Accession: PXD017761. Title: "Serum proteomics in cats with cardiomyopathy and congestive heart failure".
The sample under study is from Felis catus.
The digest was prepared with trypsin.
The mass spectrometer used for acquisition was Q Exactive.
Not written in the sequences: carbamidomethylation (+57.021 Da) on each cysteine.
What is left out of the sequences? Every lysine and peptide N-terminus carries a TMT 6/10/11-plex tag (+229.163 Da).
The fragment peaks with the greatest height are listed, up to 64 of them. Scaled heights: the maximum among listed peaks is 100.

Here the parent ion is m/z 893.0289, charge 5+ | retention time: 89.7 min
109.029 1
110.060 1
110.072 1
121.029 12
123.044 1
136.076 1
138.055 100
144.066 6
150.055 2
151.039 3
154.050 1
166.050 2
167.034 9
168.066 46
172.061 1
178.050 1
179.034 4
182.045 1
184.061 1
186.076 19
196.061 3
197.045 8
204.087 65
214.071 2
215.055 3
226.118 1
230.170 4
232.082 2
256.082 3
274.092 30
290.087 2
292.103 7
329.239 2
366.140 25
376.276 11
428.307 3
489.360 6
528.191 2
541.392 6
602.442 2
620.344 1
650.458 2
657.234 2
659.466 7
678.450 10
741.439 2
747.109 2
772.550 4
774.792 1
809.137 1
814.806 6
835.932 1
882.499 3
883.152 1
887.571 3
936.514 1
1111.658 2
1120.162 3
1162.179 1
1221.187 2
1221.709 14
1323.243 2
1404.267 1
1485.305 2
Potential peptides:
1. VVLHPNYSNVDIGLIK with an N-glycan of about 2222 Da, composition not settled | 90%
Measured neutral mass: 4460.108 Da
Assigned peaks: 110.072 imm(H), 136.076 imm(Y), 138.055 oxonium HexNAc fragment, 144.066 oxonium HexNAc fragment, 168.066 oxonium HexNAc-2H2O, 186.076 oxonium HexNAc-H2O, 204.087 oxonium HexNAc, 230.170 cleaved tag, 274.092 oxonium NeuAc-H2O, 292.103 oxonium NeuAc, 329.239 b1+, 366.140 oxonium HexHexNAc, 376.276 y1+, 428.307 b2+, 489.360 y2+, 528.191 oxonium Hex2HexNAc, 541.392 b3+, 602.442 y3+, 650.458 a4+, 657.234 oxonium HexHexNAcNeuAc, 659.466 y4+, 678.450 b4+, 747.109 Y0+++, 772.550 y5+, 814.806 Y1+++, 882.499 Y2+++, 887.571 y6+, 936.514 Y3+++, 1120.162 Y0++, 1221.709 Y1++, 1323.243 Y2++, 1404.267 Y3++, 1485.305 Y4++